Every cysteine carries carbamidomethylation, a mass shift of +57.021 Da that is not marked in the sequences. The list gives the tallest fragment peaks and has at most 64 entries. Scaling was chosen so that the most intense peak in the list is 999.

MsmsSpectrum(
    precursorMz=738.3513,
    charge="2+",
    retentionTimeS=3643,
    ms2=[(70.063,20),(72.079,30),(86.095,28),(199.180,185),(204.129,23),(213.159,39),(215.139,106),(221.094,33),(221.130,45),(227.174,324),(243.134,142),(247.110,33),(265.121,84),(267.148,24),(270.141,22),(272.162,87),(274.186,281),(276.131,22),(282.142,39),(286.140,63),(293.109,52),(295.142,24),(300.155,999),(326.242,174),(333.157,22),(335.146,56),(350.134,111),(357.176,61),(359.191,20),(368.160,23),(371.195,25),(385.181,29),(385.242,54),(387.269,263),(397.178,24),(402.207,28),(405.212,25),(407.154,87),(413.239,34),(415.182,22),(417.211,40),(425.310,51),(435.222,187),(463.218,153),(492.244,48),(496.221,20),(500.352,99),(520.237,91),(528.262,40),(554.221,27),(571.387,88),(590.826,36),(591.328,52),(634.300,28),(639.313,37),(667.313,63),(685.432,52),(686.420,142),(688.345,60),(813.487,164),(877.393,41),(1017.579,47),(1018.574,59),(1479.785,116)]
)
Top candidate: LEGLDAGWDALCR
ID confidence: high
Mods: only the fixed ones
Chemical formula: C63H98N18O21S
Calculated mass: 1474.6875 Da
Precursor mass error: +0.4 ppm
Cleavages seen: 7 of 12
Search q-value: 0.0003
Protein match: Spectrin beta chain (SPTB, A0ABI8ABE0)
Organism: Felis catus
Observed mass: 1474.688 Da
Order not shown by the fragments: L1-E2, G7-W8, D9-L11, C12-R13
Explained peaks: {"b3": 300.155, "b2": 243.134, "a2": 215.139, "a3": 272.162, "int(GLD)": 286.140, "int(GLDA)": 357.176, "y2": 335.146, "a4": 385.242, "y7": 877.393, "b5": 528.262, "b3-18": 282.142, "b4": 413.239, "y5": 634.300, "immonium L/I": 86.095, "int(EGLD)": 415.182}

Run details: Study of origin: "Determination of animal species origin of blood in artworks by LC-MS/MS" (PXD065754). The study identifies species-specific tryptic peptides of blood proteins from seven animal species (cat, cow, dog, goose, hen, human, pig) to determine the animal origin of blood used in artworks. Reference blood samples, model blood coatings and samples from lacquer artworks were digested and analysed by LC-MS/MS. Reference samples were each measured three times. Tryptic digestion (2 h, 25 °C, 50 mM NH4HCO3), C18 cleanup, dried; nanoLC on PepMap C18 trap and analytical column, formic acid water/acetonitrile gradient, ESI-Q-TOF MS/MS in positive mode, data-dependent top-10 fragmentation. Sample conditions: extract: tryptic peptide digest. Protease for the digest: trypsin. The peptides were measured on timsTOF HT.